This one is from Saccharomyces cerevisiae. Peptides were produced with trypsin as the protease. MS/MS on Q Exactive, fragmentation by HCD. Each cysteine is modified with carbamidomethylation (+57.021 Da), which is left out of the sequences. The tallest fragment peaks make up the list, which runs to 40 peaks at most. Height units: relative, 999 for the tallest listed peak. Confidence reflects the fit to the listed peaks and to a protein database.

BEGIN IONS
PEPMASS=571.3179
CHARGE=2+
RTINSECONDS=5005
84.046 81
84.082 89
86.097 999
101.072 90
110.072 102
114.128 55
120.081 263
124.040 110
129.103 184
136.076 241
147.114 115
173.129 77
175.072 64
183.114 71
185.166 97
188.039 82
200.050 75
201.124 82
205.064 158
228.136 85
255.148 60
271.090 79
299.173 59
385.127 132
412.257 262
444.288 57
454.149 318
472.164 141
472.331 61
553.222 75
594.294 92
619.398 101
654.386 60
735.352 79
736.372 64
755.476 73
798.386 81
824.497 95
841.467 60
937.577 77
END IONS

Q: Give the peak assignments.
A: y1 = 147.11, y4 = 412.26, y6 = 654.39, y8 = 824.50, y9 = 937.58, b2 = 205.06, y1-H2O = 129.10, y2-NH3 = 201.12, E-H2O immonium = 84.05, K-NH3 immonium = 84.08, L/I immonium = 86.10

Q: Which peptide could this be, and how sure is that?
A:
#1 GM(ox)LGLLEPPAK (almost certain, 99%)

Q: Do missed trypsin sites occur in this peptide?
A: Count: 0.

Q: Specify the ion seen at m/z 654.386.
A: m/z 654.386 is due to y6, that is, the last 6 residues (LEPPAK), charge 1+.

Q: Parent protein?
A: DNA-directed RNA polymerase III subunit RPC1 (RPO31, P04051), residues 1027 to 1037.